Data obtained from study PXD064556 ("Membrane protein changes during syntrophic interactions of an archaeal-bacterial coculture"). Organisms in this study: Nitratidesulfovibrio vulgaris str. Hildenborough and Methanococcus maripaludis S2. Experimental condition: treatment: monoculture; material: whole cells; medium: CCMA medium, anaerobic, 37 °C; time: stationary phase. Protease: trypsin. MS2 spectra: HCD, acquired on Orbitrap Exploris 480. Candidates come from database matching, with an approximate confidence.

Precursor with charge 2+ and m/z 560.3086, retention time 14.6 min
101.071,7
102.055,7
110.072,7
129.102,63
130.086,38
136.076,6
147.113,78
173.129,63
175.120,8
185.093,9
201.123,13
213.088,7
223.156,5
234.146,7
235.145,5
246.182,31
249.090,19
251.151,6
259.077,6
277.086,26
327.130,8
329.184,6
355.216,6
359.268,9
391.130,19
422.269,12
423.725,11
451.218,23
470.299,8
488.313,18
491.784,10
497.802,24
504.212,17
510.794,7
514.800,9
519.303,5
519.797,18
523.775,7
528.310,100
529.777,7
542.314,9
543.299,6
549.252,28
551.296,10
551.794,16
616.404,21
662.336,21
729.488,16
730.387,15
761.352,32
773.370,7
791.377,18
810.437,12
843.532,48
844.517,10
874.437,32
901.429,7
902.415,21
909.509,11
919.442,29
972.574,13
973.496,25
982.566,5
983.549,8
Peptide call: M[Oxidation]ENLKEIVK
Chance of being right: 0.99
Chemical formula: C48H86N12O16S; Theoretical neutral mass: 1118.6005 Da; Mass error: +1.9 ppm; Backbone bonds with an ion: 8 of 8; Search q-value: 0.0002; Organism: Methanococcus maripaludis
Peak identities:
147.113: y1
246.182: y2
359.268: y3
488.313: y4
616.404: y5
729.488: y6
843.532: y7
422.269: y7 2+
972.574: y8
277.086: b2
391.130: b3
504.212: b4
761.352: b6
874.437: b7
973.496: b8
129.102: y1-H2O
130.086: y1-NH3
470.299: y4-H2O
213.088: b2-CH4SO
259.077: b2-H2O
327.130: b3-CH4SO
810.437: b7-CH4SO
909.509: b8-CH4SO
249.090: a2
528.310: prec-CH4SO 2+
551.794: prec-NH3 2+
102.055: E immonium
Probably mixed in: SIQELGEESK [z=2] - b2 201.123, y2 234.146, b3 329.184, y5 549.252, y6 662.336, y7 791.377, y8 919.442